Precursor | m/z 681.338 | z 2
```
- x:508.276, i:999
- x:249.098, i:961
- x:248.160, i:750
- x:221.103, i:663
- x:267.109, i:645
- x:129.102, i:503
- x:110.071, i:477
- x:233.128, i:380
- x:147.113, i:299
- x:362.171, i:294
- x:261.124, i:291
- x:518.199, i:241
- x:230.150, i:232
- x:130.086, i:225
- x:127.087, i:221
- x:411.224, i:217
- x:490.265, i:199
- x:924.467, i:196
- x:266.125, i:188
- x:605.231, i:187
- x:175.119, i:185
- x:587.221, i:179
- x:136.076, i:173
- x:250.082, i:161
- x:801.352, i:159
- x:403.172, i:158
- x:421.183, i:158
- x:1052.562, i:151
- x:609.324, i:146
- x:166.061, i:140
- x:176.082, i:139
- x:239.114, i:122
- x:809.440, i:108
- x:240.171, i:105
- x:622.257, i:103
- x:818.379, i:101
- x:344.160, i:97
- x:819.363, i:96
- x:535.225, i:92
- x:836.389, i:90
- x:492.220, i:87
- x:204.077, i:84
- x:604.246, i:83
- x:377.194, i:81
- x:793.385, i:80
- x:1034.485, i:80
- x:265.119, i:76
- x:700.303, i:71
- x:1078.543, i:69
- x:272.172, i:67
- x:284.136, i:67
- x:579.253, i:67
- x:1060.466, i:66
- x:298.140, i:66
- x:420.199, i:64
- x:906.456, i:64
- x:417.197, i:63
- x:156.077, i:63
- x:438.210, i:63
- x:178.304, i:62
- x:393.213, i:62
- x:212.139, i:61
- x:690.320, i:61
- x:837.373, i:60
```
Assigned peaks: y_1 147.113, y_2 248.160, y_3 411.224, y_4 508.276, y_5 609.324, y_7 809.440, y_8 924.467, b_2 267.109, b_3 438.210, y_1-H2O 129.102, y_1-NH3 130.086, y_2-H2O 230.150, y_3-H2O 393.213, y_4-H2O 490.265, y_8-H2O 906.456, y_9-NH3 1078.543, b_2-H2O 249.098, b_3-H2O 420.199, b_3-NH3 421.183, b_4-H2O 535.225, b_5-H2O 622.257, b_7-H2O 836.389, b_7-NH3 837.373, a_2 239.114, int PY-CO 233.128, int PY 261.124, int YT 265.119, int TPY-H2O 344.160, int TPY 362.171, int DSLT 417.197, imm(H) 110.071, imm(Y) 136.076
Likeliest peptide: EHK(carb)DSLTPYTK
Confidence in the match: 0.90
Chemical formula: C59H92N16O21
Theoretical neutral mass: 1360.6623 Da
Intensity explained: 66%
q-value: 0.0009

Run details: The sample was prepared from Scylla paramamosain. The proteins underwent trypsin digestion. Spectra were recorded on Orbitrap Fusion Lumos using HCD fragmentation.